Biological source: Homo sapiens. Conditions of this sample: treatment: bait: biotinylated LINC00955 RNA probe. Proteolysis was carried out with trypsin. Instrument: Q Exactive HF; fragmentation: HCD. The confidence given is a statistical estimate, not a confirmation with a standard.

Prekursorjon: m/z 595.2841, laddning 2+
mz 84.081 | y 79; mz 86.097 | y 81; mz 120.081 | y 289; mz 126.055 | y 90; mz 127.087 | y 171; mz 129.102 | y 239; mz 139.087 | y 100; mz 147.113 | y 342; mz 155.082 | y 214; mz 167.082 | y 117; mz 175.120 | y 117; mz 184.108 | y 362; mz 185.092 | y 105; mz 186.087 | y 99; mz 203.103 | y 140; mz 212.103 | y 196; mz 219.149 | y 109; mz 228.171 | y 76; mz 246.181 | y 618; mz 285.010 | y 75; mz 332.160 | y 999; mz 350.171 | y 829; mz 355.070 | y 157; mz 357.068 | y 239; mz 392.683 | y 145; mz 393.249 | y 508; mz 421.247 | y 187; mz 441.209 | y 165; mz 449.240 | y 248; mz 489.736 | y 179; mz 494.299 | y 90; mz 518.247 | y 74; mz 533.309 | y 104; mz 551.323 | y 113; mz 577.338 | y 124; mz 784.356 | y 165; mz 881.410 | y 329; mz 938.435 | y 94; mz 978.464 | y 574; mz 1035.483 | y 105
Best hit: unknown
Precursor neutral mass: 1188.554 Da